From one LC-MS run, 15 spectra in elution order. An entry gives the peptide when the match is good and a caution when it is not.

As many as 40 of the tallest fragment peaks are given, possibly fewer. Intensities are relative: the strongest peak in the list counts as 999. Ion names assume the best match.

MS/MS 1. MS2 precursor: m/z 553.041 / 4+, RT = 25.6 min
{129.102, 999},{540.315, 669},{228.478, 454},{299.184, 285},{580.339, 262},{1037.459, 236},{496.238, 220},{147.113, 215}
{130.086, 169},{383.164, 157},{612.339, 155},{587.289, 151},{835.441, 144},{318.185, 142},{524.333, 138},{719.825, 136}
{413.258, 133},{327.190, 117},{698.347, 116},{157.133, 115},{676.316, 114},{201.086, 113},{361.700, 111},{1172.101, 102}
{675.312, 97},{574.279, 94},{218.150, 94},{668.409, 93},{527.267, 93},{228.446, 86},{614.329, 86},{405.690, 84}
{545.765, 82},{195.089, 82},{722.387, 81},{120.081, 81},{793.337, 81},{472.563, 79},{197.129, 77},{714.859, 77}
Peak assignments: 147.11 = y1 +K, 218.15 = y2 +A, 540.32 = y5 +PPQ, 668.41 = y6 +K, 614.33 = y11(2+), 299.18 = b3 +RAA, 524.33 = b5 +PK, 327.19 = b6(2+) +E, 527.27 = b10(2+), 129.10 = y1-H2O, 130.09 = y1-NH3, 318.19 = b6-H2O(2+), 835.44 = b8-H2O
Rank 1: RAAPKEEAEAM[Oxidation]NNLKPPQAK [90%]
Order not fixed by the main ion series: R1-A3, P4-K5, E7-E9, M11-L14, P16-Q18

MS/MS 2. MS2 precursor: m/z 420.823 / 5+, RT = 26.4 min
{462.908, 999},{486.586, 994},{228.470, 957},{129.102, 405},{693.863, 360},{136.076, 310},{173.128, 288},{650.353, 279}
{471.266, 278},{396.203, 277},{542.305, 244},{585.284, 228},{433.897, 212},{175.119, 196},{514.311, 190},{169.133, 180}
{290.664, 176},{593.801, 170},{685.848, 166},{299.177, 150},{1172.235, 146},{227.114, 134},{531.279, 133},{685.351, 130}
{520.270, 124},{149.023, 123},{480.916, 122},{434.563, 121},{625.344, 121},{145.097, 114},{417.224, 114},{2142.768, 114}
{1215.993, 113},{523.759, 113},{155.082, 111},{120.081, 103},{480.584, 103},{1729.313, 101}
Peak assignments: 175.12 = y1 +R, 593.80 = y9(2+), 396.20 = y9(3+), 433.90 = y10(3+) +L, 693.86 = y11(2+) +S, 462.91 = y11(3+), 486.59 = y12(3+) +A, 520.27 = y13(3+) +T, 471.27 = b4, 542.31 = b5 +A, 585.28 = y9-NH3(2+), 685.35 = y11-NH3(2+), 227.11 = b2-NH3, 625.34 = b6-H2O, 514.31 = a5, 417.22 = parent-H2O(5+), 685.85 = y11-NH3(2+)+i
Rank 1: SRLNATASLEQERSERPR [90%]
Order not fixed by the main ion series: S1-N4, E10-P17

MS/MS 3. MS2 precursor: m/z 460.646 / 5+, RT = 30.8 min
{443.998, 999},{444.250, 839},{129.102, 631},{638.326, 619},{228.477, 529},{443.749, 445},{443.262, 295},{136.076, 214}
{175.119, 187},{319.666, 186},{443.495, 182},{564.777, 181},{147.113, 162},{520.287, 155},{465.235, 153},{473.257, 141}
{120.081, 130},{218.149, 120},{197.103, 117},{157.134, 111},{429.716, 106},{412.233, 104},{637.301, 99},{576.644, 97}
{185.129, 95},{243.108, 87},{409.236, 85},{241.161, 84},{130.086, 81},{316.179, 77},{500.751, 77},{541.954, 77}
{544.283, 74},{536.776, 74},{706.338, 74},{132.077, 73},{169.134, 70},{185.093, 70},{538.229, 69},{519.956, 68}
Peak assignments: 147.11 = y1 +K, 412.23 = y3 +HQ, 638.33 = y5 +PE, 319.67 = y5(2+), 473.26 = y8(2+) +PPL, 243.11 = b2 +NQ, 129.10 = y1-H2O, 130.09 = y1-NH3
Rank 1: NQLNKETDPVKSPPLPEHQK [90%]
Order not fixed by the main ion series: N1-Q2, L3-S12, P13-L15, P16-E17, H18-Q19

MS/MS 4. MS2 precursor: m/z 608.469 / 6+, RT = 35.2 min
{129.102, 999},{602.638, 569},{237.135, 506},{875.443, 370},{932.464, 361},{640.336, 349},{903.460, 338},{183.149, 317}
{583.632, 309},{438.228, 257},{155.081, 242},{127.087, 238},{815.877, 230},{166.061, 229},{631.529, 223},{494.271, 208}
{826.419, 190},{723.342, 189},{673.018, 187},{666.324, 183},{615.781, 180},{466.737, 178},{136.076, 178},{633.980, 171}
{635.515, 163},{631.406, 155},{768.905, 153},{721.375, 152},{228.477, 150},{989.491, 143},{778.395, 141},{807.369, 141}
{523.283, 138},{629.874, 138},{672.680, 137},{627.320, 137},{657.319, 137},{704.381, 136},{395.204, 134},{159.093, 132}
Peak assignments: 721.38 = y6, 778.40 = y7 +G, 875.44 = y8 +P, 438.23 = y8(2+), 932.46 = y9 +G, 466.74 = y9(2+), 523.28 = y10(2+) +L, 640.34 = y12(2+) +PH, 704.38 = y13(2+) +K, 768.91 = y14(2+) +E, 826.42 = y15(2+) +D, 583.63 = y16(3+) +P, 903.46 = y17(2+) +G, 602.64 = y17(3+), 672.68 = y19(3+) +PL, 989.49 = y29(3+), 237.14 = b2 +VH, 395.20 = b4 +SA, 494.27 = b5 +V, 615.78 = b12(2+), 666.32 = b13(2+) +T, 723.34 = b14(2+) +N, 815.88 = b16(2+) +QG, 657.32 = b13-H2O(2+), 807.37 = b16-NH3(2+), 127.09 = int. GP-CO, 155.08 = int. GP, 159.09 = imm. W, 673.02 = y19(3+)+i
Rank 1: VHSAVWNGNHGATNQGPLGPDEKPHLGPGPSHQPR [99%]
Order not fixed by the main ion series: V1-H2, S3-A4, N7-A12, Q15-G16, P17-L18, P24-H25, P30-R35

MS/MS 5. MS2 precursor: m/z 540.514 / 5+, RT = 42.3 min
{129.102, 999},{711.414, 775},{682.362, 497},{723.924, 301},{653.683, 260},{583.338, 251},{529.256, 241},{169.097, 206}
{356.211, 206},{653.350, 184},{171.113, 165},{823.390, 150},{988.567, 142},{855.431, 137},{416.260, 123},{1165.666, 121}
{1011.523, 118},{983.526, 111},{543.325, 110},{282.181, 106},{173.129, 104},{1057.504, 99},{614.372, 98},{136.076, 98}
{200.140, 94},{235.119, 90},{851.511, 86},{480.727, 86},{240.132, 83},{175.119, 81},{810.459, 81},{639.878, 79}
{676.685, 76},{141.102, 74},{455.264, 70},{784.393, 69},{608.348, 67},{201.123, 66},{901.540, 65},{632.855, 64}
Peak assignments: 175.12 = y1 +R, 543.33 = y5, 711.41 = y7 +PA, 356.21 = y7(2+), 1165.67 = y11, 583.34 = y11(2+), 639.88 = y12(2+) +L, 723.92 = y14(2+) +PA, 810.46 = y24(3+), 171.11 = b2 +LG, 282.18 = int. PAL, 455.26 = int. PTQK
Rank 1: LGVSGSRPEVAAKPALPTQKPAGTLPR [90%]
Order not fixed by the main ion series: L1-G2, S4-K13, P14-A15, P17-K20, P21-A22, G23-P26

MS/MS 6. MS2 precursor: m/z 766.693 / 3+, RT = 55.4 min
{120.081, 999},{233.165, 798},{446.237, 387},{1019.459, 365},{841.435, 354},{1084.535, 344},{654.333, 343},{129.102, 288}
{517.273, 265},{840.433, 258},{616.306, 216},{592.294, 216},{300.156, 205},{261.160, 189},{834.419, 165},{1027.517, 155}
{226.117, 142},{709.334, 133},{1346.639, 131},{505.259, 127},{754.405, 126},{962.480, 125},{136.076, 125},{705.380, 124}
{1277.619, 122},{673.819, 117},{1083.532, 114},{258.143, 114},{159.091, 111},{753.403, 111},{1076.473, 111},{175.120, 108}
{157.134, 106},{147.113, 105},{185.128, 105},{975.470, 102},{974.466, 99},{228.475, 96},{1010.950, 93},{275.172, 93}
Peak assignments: 147.11 = y1 +K, 275.17 = y2 +Q, 505.26 = y4 +TE, 592.29 = y5 +S, 705.38 = y6 +L, 834.42 = y7 +E, 962.48 = y8 +Q, 1277.62 = y11 +DSL, 1019.46 = y18(2+), 261.16 = b2 +FL, 1076.47 = b19(2+), 129.10 = y1-H2O, 258.14 = y2-NH3, 1010.95 = y18-NH3(2+), 233.17 = a2, 120.08 = imm. F
Rank 1: FLGSDEEDKDSLQELSTEQK [90%]
Order not fixed by the main ion series: F1-L2, G3-K9, D10-L12, T17-E18
Further peaks fit a co-eluting peptide: IADFGWSVHAPSSR (2+, m/z 765.38): 175.12 = y1, 185.13 = b2, 300.16 = b3, 446.24 = y4, 517.27 = y5, 654.33 = y6, 753.40 = y7, 840.43 = y8, 1083.53 = y10

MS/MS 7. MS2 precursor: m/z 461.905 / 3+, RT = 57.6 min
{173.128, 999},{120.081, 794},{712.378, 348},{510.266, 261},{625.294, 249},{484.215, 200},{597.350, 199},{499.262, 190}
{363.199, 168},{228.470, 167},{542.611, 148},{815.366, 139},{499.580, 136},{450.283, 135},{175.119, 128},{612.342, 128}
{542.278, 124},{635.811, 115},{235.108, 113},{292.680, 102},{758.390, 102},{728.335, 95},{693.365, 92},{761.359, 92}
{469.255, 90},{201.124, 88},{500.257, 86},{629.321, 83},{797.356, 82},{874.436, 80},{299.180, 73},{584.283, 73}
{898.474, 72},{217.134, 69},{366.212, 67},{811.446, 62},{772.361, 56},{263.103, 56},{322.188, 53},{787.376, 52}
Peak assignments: 175.12 = y1 +R, 363.20 = y3 +ST, 510.27 = y4 +F, 625.29 = y5 +D, 772.36 = y6 +F, 635.81 = y10(2+), 499.26 = b4, 612.34 = b5 +L, 874.44 = b7 +FD, 120.08 = imm. F
Rank 1: INRDLFDFSTR [99%]
Order not fixed by the main ion series: N2-D4, S9-T10
Further peaks fit a co-eluting peptide: SLQESRPFSVDFFRK (4+, m/z 461.49): 201.12 = b2, 450.28 = y3, 597.35 = y4, 712.38 = y5, 811.45 = y6, 898.47 = y7

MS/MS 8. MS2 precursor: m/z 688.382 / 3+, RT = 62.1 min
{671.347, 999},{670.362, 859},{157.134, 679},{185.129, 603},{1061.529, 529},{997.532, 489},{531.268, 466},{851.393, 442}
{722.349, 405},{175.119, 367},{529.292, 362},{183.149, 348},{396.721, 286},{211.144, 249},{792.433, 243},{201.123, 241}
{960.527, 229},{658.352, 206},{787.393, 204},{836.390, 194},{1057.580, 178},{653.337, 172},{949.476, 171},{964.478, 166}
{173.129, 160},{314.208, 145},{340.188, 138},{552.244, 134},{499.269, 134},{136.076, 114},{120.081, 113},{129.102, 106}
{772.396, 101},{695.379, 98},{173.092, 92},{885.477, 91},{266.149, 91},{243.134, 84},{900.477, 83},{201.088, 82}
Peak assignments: 175.12 = y1 +R, 695.38 = y6, 792.43 = y7 +P, 396.72 = y7(2+), 960.53 = y9 +PA, 1057.58 = y10 +P, 529.29 = y10(2+)
Rank 1: IGPPAVEAAVTPPAPPQPTPR [90%]
Order not fixed by the main ion series: I1-T11, P13-A14, P16-P20
Further peaks fit a co-eluting peptide: ALEPLEGLETM[Oxidation]R (2+, m/z 687.85): 185.13 = b2, 552.24 = y4, 722.35 = y6, 851.39 = y7, 964.48 = y8, 1061.53 = y9

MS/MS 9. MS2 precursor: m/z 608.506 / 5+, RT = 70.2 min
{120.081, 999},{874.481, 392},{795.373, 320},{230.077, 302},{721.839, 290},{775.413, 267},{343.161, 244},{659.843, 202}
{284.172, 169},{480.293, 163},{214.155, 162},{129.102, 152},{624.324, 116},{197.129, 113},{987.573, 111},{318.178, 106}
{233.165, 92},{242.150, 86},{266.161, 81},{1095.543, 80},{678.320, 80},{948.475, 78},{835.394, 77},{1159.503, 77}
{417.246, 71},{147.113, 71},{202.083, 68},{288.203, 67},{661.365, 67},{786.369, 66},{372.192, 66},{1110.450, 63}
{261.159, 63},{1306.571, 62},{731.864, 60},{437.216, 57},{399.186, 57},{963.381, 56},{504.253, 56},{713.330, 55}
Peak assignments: 147.11 = y1 +K, 284.17 = y2 +H, 480.29 = y4 +PV, 678.32 = y11(2+), 721.84 = y12(2+) +S, 795.37 = y13(2+) +F, 242.15 = b2 +QL, 129.10 = y1-H2O, 266.16 = y2-H2O, 713.33 = y12-NH3(2+), 786.37 = y13-H2O(2+), 372.19 = b3-NH3, 624.32 = b11-H2O(2+), 659.84 = b12-H2O(2+), 214.16 = a2, 197.13 = int. PV, 233.17 = int. LF-CO, 261.16 = int. LF, 399.19 = int. PTEA, 437.22 = int. DAIH, 120.08 = imm. F
Rank 1: QLFLDAIHPTEAIFSEDRNTMEPVHK [90%]
Order not fixed by the main ion series: Q1-L2, F3-I13, E16-E22, P23-V24
Further peaks fit a co-eluting peptide: NDIVNMLVGNK (2+, m/z 608.82): 230.08 = b2, 318.18 = y3, 343.16 = b3, 417.25 = y4, 775.41 = y7, 874.48 = y8

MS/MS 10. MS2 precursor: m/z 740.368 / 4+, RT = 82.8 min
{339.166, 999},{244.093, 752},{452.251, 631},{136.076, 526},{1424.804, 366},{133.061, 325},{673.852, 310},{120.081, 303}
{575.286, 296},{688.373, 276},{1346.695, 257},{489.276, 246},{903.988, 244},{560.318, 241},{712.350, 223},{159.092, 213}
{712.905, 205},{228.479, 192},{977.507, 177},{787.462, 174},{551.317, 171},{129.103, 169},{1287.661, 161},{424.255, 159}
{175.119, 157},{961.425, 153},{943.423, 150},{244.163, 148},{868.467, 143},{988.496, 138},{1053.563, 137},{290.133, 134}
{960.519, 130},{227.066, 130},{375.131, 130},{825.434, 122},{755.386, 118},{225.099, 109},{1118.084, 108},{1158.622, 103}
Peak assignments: 175.12 = y1 +R, 575.29 = y6, 712.35 = y7 +H, 825.43 = y8 +L, 988.50 = y9 +Y, 1424.80 = y13, 712.91 = y13(2+), 868.47 = y16(2+) +SSH, 903.99 = y17(2+) +A, 960.52 = y18(2+) +L, 1053.56 = y20(2+) +DA, 1118.08 = y21(2+) +E, 244.09 = b2 +DQ, 375.13 = b3 +M, 227.07 = b2-NH3, 225.10 = int. SH, 136.08 = imm. Y, 159.09 = imm. W
Rank 1: DQMWYEDALASSHPIILYLHGNAGTR [90%]
Order not fixed by the main ion series: D1-Q2, W4-Y5, D7-A8, S11-H13, P14-L17, G21-T25

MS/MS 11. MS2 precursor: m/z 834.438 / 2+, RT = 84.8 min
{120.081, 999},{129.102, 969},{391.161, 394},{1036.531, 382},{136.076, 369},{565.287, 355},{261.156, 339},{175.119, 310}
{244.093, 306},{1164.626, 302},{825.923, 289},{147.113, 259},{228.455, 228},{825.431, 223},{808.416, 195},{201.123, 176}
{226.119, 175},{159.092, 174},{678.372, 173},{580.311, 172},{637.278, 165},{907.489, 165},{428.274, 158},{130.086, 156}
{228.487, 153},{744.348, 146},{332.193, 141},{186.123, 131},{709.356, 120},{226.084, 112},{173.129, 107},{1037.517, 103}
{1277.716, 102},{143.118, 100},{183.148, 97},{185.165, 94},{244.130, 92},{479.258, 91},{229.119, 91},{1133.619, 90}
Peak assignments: 147.11 = y1 +K, 261.16 = y2 +N, 332.19 = y3 +A, 479.26 = y4 +F, 580.31 = y5 +T, 709.36 = y6 +E, 808.42 = y7 +V, 907.49 = y8 +V, 1036.53 = y9 +E, 1164.63 = y10 +K, 1277.72 = y11 +L, 244.09 = b2 +QD, 391.16 = b3 +F, 129.10 = y1-H2O, 130.09 = y1-NH3, 244.13 = y2-NH3, 226.08 = b2-H2O, 744.35 = b6-NH3, 825.43 = parent-H2O(2+), 825.92 = parent-NH3(2+), 201.12 = int. EV-CO, 229.12 = int. EV, 120.08 = imm. F
Rank 1: QDFLKEVVETFANK [99%]
Order not fixed by the main ion series: Q1-D2

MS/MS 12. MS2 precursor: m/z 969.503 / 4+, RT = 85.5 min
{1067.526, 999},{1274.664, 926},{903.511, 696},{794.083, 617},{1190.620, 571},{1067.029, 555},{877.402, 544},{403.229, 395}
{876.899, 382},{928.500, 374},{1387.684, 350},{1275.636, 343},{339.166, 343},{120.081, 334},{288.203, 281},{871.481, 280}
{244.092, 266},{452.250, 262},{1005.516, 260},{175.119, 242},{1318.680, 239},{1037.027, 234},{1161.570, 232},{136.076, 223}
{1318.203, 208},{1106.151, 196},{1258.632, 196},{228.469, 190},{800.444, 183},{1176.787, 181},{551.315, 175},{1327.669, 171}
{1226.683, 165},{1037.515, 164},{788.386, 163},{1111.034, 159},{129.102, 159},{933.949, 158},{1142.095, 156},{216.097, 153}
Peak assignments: 175.12 = y1 +R, 288.20 = y2 +L, 1037.03 = y18(2+), 1142.10 = y20(2+) +PL, 1190.62 = y21(2+) +P, 794.08 = y21(3+), 1274.66 = y23(2+) +PA, 800.44 = b8, 871.48 = b9 +A, 928.50 = b10 +G, 1327.67 = b14, 120.08 = imm. F
Rank 1: RGSFPLAAAGPSQSPAPPLPEEDRMDLNPSFLGIALR [90%]
Order not fixed by the main ion series: R1-A8, P11-S14, P15-A16, P18-L19, P20-A35

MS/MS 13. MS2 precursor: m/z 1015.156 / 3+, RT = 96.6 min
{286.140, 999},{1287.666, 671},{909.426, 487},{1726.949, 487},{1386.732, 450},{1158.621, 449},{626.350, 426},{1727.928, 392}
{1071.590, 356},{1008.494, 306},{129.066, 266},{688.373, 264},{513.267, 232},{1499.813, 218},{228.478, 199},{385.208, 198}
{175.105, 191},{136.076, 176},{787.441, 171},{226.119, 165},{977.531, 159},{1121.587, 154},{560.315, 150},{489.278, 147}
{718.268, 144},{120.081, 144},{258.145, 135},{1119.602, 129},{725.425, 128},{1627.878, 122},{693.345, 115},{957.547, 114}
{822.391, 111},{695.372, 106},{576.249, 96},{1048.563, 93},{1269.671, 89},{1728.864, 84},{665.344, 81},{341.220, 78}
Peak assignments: 693.35 = y6, 822.39 = y7 +E, 909.43 = y8 +S, 1008.49 = y9 +V, 1121.59 = y10 +L, 120.08 = imm. F, 136.08 = imm. Y
Rank 1: SLFPLENLQPDFNEDYLVSETQTTSR [60%]

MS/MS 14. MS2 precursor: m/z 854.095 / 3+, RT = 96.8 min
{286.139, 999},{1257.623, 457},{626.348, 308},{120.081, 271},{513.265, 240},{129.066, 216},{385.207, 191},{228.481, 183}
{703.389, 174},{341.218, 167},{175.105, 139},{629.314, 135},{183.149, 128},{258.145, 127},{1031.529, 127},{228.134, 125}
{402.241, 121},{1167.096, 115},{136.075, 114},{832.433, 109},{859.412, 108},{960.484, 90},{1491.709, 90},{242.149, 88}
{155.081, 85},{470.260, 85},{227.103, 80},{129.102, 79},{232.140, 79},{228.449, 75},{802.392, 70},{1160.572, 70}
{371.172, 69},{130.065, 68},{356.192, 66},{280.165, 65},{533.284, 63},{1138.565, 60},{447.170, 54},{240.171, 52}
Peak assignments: 232.14 = y2 +GR, 402.24 = y4 +GI, 533.28 = y5 +M, 703.39 = y7 +GL, 832.43 = y8 +E, 960.48 = y9 +Q, 1031.53 = y10 +A, 1160.57 = y11 +E, 1257.62 = y12 +P, 629.31 = y12(2+), 1491.71 = y14 +SF, 802.39 = b8, 859.41 = b9 +G, 447.17 = b4-NH3, 1138.57 = b12-H2O, 228.13 = int. GIG, 120.08 = imm. F
Rank 1: QFGMAPGIGPISFPEAQEGLMGIGR [99%]
Order not fixed by the main ion series: Q1-I8, P10-I11, S12-F13, G19-L20, G22-I23, G24-R25

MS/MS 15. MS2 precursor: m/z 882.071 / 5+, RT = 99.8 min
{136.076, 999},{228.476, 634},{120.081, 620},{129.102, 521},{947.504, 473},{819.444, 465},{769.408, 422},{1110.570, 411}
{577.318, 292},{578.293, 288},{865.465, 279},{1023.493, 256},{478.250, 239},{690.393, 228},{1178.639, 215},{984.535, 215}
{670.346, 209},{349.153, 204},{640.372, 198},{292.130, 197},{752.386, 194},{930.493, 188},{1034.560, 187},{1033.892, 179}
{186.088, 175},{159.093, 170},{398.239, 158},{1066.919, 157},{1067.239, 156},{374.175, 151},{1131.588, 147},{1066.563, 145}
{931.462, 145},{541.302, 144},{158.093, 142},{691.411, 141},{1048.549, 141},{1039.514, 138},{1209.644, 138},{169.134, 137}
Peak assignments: 478.25 = y4, 577.32 = y5 +V, 690.39 = y6 +I, 819.44 = y7 +E, 947.50 = y8 +Q, 1110.57 = y9 +Y, 1209.64 = y10 +V, 186.09 = b2 +NA, 349.15 = b3 +Y, 578.29 = b5 +KT, 984.54 = b26(3+), 1066.56 = b28(3+) +FV, 129.10 = y1-H2O, 158.09 = a2, 292.13 = int. YQ, 120.08 = imm. F, 136.08 = imm. Y
Rank 1: NAYKTPLLDDPVFIHPSSVLFKELPEFVVYQEIVETTK [90%]
Order not fixed by the main ion series: N1-A2, K4-T5, P6-E26, F27-V28, E35-K38

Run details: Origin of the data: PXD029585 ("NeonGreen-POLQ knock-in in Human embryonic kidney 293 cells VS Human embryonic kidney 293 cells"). This sample is of Homo sapiens origin. Nuclear extracts (5 mg) immunoprecipitated with mNeonGreen-Trap magnetic agarose beads, on-bead trypsin/LysC digestion, C18 StageTip desalting; label-free nanoLC-MS/MS on Orbitrap Exploris 480. Experimental condition: strain: HEK-293T; material: nuclear extract; extract: mNeonGreen-Trap immunoprecipitation. Digestion protease: trypsin. Acquired on Orbitrap Exploris 480 with HCD.